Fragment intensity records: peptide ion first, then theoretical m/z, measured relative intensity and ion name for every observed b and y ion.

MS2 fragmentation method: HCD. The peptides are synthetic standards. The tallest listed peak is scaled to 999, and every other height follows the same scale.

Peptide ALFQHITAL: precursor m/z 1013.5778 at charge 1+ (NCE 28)
185.128 20 b2+
332.197 40 b3+
460.255 60 b4+
554.330 240 y5+
597.314 939 b5+
710.398 999 b6+
811.446 370 b7+
829.457 80 y7+
882.483 380 b8+

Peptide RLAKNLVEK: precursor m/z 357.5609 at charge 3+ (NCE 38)
147.113 799 y1+
270.192 611 b2+
276.155 494 y2+
292.187 176 b5++
341.230 999 b3+
348.729 94 b6++
375.224 376 y3+
469.325 717 b4+
488.308 153 y4+
583.367 282 b5+
696.452 106 b6+

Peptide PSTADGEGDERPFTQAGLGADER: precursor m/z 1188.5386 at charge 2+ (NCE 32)
175.119 160 y1+
304.162 799 y2+
709.363 80 y13++
773.884 559 y14++
830.316 80 b9+
859.908 160 y16++
952.940 999 y18++
1115.460 80 b11+
1261.617 120 y12+
1546.761 80 y14+